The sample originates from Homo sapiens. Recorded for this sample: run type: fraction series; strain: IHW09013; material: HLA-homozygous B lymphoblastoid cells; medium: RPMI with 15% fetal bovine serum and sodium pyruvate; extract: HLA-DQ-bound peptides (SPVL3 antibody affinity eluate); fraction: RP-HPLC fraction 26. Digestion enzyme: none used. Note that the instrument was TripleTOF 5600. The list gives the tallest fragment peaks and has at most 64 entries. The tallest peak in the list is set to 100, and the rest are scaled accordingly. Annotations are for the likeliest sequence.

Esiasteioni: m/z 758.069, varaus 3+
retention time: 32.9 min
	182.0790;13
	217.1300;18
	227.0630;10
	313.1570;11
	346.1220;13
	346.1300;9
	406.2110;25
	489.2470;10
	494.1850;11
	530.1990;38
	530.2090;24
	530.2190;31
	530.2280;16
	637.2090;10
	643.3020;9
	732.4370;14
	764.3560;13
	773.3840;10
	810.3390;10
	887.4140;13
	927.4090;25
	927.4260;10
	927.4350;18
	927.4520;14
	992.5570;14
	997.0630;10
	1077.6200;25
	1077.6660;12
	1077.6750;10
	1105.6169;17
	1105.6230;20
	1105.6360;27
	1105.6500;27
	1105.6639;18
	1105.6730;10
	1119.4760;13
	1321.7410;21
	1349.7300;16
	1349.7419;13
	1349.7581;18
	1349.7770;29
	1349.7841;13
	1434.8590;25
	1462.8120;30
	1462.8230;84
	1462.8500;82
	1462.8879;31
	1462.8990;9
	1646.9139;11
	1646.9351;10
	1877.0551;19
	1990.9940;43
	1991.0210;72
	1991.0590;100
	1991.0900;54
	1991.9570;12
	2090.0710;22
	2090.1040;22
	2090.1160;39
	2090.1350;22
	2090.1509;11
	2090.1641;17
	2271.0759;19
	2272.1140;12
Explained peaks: 182.08 [y1] | 810.34 [y7] | 992.56 [b7] | 1105.64 [b8] | 1349.76 [b10] | 1462.82 [b11] | 1646.91 [b13] | 1877.06 [b15] | 1321.74 [a10] | 1434.86 [a11]
What it could be:
* LFRKFHYLPFLPSTEDVY - very likely, 90%
Modifications: none | Chemical formula: C112H158N24O27 | Calculated monoisotopic mass: 2271.1728 Da | Intensity explained: 17% | Bonds covered: 7 of 17 | Protein: HLA class II histocompatibility antigen, DR alpha chain (HLA-DRA, P01903) | Location: 169-186 | Measured neutral mass: 2271.185 Da